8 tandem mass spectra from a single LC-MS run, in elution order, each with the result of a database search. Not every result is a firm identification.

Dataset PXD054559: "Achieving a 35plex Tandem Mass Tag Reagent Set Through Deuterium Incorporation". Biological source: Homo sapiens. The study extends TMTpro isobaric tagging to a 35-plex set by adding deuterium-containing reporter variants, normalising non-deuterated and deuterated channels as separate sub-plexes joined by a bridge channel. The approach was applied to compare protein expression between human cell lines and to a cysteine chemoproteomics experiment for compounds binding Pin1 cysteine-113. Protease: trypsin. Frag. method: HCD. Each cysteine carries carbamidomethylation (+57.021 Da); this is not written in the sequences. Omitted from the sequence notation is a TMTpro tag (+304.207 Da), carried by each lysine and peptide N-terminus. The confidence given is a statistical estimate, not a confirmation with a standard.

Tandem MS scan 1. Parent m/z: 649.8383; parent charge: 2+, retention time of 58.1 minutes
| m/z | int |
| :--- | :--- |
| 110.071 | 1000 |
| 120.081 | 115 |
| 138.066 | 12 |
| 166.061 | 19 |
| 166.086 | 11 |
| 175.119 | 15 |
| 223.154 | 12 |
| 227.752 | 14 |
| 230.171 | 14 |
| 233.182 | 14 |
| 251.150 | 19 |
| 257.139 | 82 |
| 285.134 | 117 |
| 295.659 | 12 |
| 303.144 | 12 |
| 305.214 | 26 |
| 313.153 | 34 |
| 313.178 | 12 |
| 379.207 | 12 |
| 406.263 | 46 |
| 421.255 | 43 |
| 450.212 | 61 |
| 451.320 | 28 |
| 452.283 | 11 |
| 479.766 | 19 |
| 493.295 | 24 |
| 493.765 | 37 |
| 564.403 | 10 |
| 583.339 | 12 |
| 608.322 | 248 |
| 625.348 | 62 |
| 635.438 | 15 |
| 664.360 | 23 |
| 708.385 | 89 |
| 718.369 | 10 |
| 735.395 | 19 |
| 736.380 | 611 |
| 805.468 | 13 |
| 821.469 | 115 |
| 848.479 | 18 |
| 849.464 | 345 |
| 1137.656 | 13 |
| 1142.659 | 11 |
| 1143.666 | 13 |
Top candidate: TSDQIHFF
Certainty: 99%
Other candidates: none close
Share of listed intensity explained: 87%
Observed mass: 1297.662 Da
Explained peaks: 110.071 (Imm-H); 120.081 (Imm-F); 166.086 (y1); 223.154 (int(IH-CO)); 251.150 (int(IH)); 257.139 (int(HF-CO)); 285.134 (int(HF)); 305.214 (tag ion); 313.153 (y2); 379.207 (int(QIH)); 406.263 (b1); 450.212 (y3); 493.295 (b2); 493.765 (b6²⁺); 608.322 (b3); 708.385 (a4); 718.369 (b4-H2O); 736.380 (b4); 821.469 (a5); 849.464 (b5)

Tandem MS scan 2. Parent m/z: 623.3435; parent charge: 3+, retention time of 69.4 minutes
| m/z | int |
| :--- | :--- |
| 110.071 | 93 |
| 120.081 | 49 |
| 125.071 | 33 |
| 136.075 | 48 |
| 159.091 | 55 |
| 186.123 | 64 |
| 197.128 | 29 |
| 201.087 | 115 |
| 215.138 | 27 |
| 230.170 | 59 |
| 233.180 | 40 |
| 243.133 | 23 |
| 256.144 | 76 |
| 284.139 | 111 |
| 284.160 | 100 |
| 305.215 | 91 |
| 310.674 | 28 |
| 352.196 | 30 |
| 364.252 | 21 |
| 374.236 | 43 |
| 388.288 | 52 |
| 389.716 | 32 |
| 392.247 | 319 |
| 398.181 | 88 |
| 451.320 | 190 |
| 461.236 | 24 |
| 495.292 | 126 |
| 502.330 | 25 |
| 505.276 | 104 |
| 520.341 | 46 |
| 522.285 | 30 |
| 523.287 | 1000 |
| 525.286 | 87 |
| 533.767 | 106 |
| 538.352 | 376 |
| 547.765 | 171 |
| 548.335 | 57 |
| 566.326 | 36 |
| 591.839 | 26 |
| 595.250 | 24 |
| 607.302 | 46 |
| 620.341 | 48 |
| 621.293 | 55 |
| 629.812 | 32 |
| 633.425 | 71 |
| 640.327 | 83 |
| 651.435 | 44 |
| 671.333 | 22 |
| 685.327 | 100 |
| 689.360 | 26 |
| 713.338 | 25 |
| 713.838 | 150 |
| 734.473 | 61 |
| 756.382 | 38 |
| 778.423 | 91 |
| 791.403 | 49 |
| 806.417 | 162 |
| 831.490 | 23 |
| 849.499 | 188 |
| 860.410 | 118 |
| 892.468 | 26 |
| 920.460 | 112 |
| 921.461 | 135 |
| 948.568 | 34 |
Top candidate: SMPWNVDT(-18.01)LSK
Certainty: 85%
Other candidates: none close
Share of listed intensity explained: 62%
Observed mass: 1867.009 Da
Explained peaks: 159.091 (Imm-W); 197.128 (int(T(-18.01)L)); 256.144 (int(PW-CO)); 284.139 (int(PW)); 284.160 (int(T(-18.01)LS)); 305.215 (tag ion); 364.252 (a1); 392.247 (b1); 398.181 (int(PWN)); 451.320 (y1); 495.292 (a2); 505.276 (b2-H2O); 520.341 (y2-H2O); 523.287 (b2); 538.352 (y2); 620.341 (b3); 633.425 (y3-H2O); 651.435 (y3); 734.473 (y4); 778.423 (a4); 806.417 (b4); 831.490 (y5-H2O); 849.499 (y5); 892.468 (a5); 920.460 (b5); 948.568 (y6)

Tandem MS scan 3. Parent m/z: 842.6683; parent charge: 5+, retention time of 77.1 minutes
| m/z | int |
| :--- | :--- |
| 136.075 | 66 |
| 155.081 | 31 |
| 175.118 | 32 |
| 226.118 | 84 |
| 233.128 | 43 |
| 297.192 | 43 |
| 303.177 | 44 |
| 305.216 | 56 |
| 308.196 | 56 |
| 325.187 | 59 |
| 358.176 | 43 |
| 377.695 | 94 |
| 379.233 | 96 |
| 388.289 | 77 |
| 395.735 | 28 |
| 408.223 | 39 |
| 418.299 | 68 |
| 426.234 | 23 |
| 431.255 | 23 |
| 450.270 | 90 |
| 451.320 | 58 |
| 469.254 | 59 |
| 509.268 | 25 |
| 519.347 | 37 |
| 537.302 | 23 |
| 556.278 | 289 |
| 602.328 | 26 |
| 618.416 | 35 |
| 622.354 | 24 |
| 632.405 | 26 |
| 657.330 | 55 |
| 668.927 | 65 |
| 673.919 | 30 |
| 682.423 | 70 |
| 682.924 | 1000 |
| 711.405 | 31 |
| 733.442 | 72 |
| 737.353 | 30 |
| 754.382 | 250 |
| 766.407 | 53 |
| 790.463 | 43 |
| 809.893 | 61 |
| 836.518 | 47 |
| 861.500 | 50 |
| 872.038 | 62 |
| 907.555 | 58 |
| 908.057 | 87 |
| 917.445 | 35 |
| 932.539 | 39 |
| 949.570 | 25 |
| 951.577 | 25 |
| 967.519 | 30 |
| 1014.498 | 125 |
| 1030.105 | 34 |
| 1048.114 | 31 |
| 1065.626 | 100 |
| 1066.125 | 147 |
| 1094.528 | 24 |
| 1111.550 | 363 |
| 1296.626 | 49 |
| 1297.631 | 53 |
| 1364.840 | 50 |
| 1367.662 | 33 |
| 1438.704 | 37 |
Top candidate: LTVDGAAKPPLAASTGAPGAVTTLAAGQPPYPPQEQR isolated at M+2
Certainty: 99%
Other candidates: none close
Share of listed intensity explained: 83%
Observed mass: 4208.305 Da (M+2 peak)
Explained peaks: 136.075 (Imm-Y); 155.081 (int(PG)); 175.118 (y1); 226.118 (int(QP)); 303.177 (y2); 305.216 (tag ion); 308.196 (int(PPL)); 325.187 (int(PGAV)); 358.176 (int(PPY)); 377.695 (y6²⁺); 379.233 (int(PPLA)); 418.299 (b1); 426.234 (int(PGAVT)); 450.270 (int(PPLAA)); 519.347 (b2); 537.302 (int(PPLAAS)); 556.278 (y9²⁺); 618.416 (b3); 632.405 (int(GAAK)); 657.330 (y5); 673.919 (b8-H2O²⁺); 682.924 (b8²⁺); 733.442 (b4); 737.353 (y6-NH3); 754.382 (y6); 790.463 (b5); 836.518 (b11²⁺); 861.500 (b6); 872.038 (b12²⁺); 907.555 (b13²⁺); 908.057 (b13²⁺ iso1); 917.445 (y7); 932.539 (b7); 1014.498 (y8); 1030.105 (b16²⁺); 1065.626 (b17²⁺); 1066.125 (b17²⁺ iso1); 1094.528 (y9-NH3); 1111.550 (y9); 1296.626 (y11); 1297.631 (y11 iso1); 1364.840 (b8); 1367.662 (y12); 1438.704 (y13)

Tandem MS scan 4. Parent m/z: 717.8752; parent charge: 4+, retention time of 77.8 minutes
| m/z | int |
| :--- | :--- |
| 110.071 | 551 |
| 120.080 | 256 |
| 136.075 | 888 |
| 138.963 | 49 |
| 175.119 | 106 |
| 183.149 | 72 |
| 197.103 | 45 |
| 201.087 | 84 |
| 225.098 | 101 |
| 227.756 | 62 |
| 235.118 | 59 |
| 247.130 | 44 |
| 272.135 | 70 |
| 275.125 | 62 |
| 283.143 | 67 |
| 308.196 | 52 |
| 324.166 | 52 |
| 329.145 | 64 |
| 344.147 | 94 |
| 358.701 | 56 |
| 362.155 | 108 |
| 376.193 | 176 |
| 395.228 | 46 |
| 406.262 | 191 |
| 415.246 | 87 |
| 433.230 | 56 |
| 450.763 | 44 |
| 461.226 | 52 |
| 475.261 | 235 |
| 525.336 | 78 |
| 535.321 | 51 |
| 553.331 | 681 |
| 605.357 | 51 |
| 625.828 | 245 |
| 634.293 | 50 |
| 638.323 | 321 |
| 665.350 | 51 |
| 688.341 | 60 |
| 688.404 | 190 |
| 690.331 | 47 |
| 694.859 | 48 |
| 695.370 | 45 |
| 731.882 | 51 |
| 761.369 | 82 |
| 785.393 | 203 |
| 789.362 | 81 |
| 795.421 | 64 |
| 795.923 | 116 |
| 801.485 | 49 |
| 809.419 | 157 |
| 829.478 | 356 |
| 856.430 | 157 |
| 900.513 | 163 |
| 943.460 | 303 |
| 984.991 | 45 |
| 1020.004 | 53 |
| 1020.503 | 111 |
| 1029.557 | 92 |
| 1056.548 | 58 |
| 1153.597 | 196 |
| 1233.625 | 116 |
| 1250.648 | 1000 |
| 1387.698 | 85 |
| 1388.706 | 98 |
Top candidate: TFYIAEQVSHHPPISAFYVSNR isolated at M+1
Certainty: 99%
Other candidates: none close
Share of listed intensity explained: 87%
Observed mass: 2867.472 Da (M+1 peak)
Explained peaks: 110.071 (Imm-H); 120.080 (Imm-F); 136.075 (Imm-Y); 175.119 (y1); 197.103 (int(SH-CO)); 201.087 (int(AE)); 225.098 (int(SH)); 235.118 (int(HP)); 247.130 (int(HH-CO)); 272.135 (y2-NH3); 275.125 (int(HH)); 308.196 (int(PPI)); 324.166 (int(VSH)); 329.145 (int(AEQ)); 344.147 (int(SHH-H2O)); 362.155 (int(SHH)); 376.193 (y3); 395.228 (int(PPIS)); 406.262 (b1); 461.226 (int(VSHH)); 475.261 (y4); 525.336 (a2); 535.321 (b2-H2O); 553.331 (b2); 625.828 (y11²⁺); 638.323 (y5); 688.404 (a3); 731.882 (b10-H2O²⁺); 785.393 (y6); 801.485 (a4); 809.419 (b11²⁺); 829.478 (b4); 856.430 (y7); 900.513 (b5); 943.460 (y8); 1020.004 (y18²⁺); 1020.503 (y18²⁺ iso1); 1029.557 (b6); 1056.548 (y9); 1153.597 (y10); 1233.625 (y11-NH3); 1250.648 (y11); 1387.698 (y12); 1388.706 (y12 iso1)

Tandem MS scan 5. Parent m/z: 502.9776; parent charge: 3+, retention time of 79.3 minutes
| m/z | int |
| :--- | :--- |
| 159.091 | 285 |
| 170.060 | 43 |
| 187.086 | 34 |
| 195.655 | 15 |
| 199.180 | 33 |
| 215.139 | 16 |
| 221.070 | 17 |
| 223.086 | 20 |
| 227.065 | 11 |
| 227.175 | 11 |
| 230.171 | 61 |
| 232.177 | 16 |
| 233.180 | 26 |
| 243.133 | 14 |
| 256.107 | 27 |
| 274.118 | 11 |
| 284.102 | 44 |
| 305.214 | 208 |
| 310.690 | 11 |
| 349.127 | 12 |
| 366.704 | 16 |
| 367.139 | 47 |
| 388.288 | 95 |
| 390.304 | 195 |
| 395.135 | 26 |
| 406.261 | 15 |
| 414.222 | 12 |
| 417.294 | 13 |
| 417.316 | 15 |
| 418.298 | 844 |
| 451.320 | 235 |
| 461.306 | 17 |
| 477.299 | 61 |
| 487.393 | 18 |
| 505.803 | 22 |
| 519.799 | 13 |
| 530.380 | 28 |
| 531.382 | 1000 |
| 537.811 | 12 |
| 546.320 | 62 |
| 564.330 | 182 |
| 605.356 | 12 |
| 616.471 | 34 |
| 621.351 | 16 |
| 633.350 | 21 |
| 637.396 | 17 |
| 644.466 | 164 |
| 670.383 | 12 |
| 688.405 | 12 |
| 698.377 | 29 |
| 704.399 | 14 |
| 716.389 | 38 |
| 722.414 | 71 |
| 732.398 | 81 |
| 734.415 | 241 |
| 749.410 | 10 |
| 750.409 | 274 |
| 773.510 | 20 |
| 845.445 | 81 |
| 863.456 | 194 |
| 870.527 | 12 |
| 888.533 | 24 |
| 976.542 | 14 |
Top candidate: ILIED(-18.01)WK
Certainty: 90%
Other candidates: none close
Share of listed intensity explained: 71%
Observed mass: 1505.911 Da
Explained peaks: 159.091 (Imm-W); 199.180 (int(LI-CO)); 215.139 (int(IE-CO)); 227.065 (int(ED(-18.01))); 227.175 (int(LI)); 243.133 (int(IE)); 256.107 (int(D(-18.01)W-CO)); 284.102 (int(D(-18.01)W)); 305.214 (tag ion); 310.690 (y2-NH3²⁺); 390.304 (a1); 418.298 (b1); 451.320 (y1); 531.382 (b2); 616.471 (a3); 637.396 (y2); 644.466 (b3); 734.415 (y3); 773.510 (b4); 845.445 (y4-H2O); 863.456 (y4); 870.527 (b5); 976.542 (y5)

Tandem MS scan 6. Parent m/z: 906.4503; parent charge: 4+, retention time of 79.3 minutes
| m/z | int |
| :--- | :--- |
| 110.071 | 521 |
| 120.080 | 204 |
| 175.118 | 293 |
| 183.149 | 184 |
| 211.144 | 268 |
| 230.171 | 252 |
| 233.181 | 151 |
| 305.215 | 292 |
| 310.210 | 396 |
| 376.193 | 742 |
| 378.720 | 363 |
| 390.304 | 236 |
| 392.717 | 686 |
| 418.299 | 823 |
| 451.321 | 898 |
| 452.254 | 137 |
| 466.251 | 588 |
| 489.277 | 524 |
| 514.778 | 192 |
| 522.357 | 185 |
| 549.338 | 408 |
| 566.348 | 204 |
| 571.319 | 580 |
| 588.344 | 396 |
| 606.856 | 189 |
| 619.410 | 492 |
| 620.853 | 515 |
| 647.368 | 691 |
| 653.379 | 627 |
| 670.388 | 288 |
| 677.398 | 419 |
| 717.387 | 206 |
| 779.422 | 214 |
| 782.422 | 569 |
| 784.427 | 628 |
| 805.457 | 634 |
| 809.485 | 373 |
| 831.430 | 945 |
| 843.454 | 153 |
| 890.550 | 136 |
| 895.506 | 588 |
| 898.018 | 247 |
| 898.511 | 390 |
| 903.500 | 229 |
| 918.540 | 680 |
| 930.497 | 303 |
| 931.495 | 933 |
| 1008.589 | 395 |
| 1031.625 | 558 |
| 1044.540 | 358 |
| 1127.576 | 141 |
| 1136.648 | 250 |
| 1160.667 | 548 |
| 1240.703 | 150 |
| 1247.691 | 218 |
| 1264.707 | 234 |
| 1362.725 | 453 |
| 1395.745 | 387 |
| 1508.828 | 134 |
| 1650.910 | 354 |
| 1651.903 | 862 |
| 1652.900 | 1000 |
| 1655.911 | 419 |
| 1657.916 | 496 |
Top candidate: LNDHFPLVVW(+31.99)QTGSGTQTNM(+15.99)NVNEVISNR
Certainty: 90%
Other candidates: none close
Share of listed intensity explained: 47%
Observed mass: 3621.772 Da
Explained peaks: 110.071 (Imm-H); 120.080 (Imm-F); 175.118 (y1); 183.149 (int(PL-CO)); 211.144 (int(PL)); 305.215 (tag ion); 310.210 (int(PLV)); 376.193 (y3); 390.304 (a1); 392.717 (b4²⁺); 418.299 (b1); 466.251 (b5²⁺); 489.277 (y4); 514.778 (b6²⁺); 571.319 (b7²⁺); 588.344 (y5); 620.853 (b8²⁺); 647.368 (b3); 670.388 (b9²⁺); 717.387 (y6); 779.422 (b10²⁺); 784.427 (b4); 831.430 (y7); 843.454 (b11²⁺); 903.500 (a5); 930.497 (y8); 931.495 (b5); 1044.540 (y9); 1127.576 (y10-CH4SO); 1240.703 (b8)

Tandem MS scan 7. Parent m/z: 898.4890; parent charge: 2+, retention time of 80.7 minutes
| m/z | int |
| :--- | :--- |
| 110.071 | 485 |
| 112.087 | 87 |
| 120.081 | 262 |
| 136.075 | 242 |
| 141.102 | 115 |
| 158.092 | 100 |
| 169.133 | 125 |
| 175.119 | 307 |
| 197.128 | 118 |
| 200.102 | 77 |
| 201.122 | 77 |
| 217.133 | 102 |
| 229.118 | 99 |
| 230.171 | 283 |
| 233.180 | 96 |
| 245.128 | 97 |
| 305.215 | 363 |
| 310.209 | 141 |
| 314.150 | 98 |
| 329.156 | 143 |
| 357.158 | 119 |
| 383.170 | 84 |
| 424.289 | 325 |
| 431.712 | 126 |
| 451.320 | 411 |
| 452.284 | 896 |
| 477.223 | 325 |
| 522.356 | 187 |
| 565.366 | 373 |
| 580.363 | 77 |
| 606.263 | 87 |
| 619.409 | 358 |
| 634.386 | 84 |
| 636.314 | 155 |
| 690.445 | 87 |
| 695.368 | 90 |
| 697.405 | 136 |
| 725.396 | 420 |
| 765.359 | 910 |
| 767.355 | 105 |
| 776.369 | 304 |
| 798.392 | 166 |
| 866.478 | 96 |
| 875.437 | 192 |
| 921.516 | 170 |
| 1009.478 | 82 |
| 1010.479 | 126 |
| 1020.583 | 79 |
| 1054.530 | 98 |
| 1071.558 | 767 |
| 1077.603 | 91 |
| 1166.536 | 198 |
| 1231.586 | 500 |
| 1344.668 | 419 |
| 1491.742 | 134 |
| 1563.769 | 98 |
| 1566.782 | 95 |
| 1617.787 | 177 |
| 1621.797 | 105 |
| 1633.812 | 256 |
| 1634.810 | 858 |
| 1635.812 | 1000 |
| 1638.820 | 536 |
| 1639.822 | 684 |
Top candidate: FICPVVGLEMNGR
Certainty: 90%
Other candidates: none close
Share of listed intensity explained: 41%
Observed mass: 1794.963 Da
Explained peaks: 112.087 (Imm-R-NH3); 120.081 (Imm-F); 158.092 (y1-NH3); 175.119 (y1); 305.215 (tag ion); 329.156 (y3-NH3); 357.158 (int(CPV)); 424.289 (a1); 452.284 (b1); 477.223 (y4); 565.366 (b2); 606.263 (y5); 697.405 (a3); 725.396 (b3); 776.369 (y7); 875.437 (y8); 921.516 (b5); 1020.583 (b6); 1054.530 (y10-NH3); 1071.558 (y10); 1077.603 (b7); 1231.586 (y11); 1344.668 (y12)

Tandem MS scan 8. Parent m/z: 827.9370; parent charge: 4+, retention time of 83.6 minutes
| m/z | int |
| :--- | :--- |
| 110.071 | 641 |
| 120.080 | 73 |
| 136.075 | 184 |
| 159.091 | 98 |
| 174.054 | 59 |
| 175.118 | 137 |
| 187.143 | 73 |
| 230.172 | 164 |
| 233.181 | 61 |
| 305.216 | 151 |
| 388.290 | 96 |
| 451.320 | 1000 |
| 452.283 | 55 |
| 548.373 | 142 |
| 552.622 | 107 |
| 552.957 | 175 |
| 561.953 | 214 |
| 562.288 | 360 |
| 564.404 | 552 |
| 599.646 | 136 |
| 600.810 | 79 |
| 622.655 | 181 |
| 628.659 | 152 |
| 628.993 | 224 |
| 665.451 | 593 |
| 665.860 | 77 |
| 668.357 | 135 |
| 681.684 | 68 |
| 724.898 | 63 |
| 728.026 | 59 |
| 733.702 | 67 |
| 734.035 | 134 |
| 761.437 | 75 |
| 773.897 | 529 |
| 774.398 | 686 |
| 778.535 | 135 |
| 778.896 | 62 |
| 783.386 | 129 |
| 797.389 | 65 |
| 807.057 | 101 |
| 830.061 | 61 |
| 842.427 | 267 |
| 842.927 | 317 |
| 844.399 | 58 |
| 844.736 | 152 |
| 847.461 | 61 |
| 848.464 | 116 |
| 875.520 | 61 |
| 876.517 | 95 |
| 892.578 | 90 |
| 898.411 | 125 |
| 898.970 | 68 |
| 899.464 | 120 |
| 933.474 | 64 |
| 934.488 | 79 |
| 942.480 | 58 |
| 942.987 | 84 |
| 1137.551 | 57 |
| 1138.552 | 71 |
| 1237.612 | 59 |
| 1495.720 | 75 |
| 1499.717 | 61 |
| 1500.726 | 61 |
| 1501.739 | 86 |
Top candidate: FTDDDKTDHLSWEW(+31.99)NLTIK
Certainty: 45%
Other candidates: FTDDDKTDHLSW(+31.99)EWNLTIK (45%)
Same sequence; the site is what is uncertain.
Observed mass: 3307.719 Da
Explained peaks, taking the likeliest candidate: 110.071 (Imm-H); 120.080 (Imm-F); 159.091 (Imm-W); 305.216 (tag ion); 451.320 (y1); 452.283 (b1); 561.953 (b9³⁺); 562.288 (b9³⁺ iso1); 564.404 (y2); 599.646 (b10³⁺); 628.659 (b11³⁺); 628.993 (b11³⁺ iso1); 665.451 (y3); 665.860 (b6²⁺); 668.357 (b3); 733.702 (b13³⁺); 734.035 (b13³⁺ iso1); 773.897 (b8²⁺); 774.398 (b8²⁺ iso1); 778.535 (y4); 783.386 (b4); 842.427 (b9²⁺); 842.927 (b9²⁺ iso1); 844.399 (b15³⁺); 844.736 (b15³⁺ iso1); 892.578 (y5); 898.411 (b5); 898.970 (b10²⁺); 899.464 (b10²⁺ iso1); 933.474 (b11-H2O²⁺); 942.480 (b11²⁺); 942.987 (b11²⁺ iso1)